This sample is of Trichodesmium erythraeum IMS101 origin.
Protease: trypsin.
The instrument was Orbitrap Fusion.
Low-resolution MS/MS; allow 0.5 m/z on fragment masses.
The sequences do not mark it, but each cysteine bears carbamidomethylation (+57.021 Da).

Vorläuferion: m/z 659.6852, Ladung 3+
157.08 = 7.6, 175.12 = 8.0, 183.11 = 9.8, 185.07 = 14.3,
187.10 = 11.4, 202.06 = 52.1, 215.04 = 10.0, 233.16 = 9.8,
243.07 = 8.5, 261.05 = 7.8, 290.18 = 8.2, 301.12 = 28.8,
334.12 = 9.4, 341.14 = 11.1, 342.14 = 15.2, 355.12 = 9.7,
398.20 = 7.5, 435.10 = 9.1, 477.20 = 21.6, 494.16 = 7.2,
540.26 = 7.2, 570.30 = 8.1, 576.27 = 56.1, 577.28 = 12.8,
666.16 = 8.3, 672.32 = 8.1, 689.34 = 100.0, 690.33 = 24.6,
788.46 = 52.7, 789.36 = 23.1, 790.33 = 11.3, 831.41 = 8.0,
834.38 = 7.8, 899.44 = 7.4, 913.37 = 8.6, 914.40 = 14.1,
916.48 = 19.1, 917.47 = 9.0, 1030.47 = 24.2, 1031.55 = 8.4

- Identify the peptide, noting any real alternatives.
  1. SNVVTGEFLNQVIVNTSR (confidence 0.99)

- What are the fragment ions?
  [(689.34, "y6"), (576.27, "y5"), (788.46, "y7"), (202.06, "b2"), (301.12, "b3"), (690.33, "y6 isotope"), (1030.47, "y9"), (477.20, "y4"), (916.48, "y8"), (185.07, "b2-NH3"), (577.28, "y5 isotope"), (917.47, "y8 isotope"), (1031.55, "y9 isotope"), (672.32, "y6-NH3"), (175.12, "y1"), (834.38, "b8"), (157.08, "y1-H2O"), (899.44, "y8-NH3"), (540.26, "b6-H2O")]

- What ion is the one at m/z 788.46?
  It is y7 at m/z 788.46: the last 7 residues (VIVNTSR), charge 1+.

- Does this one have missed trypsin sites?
  No.

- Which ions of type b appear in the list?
  b2, b3 and b8.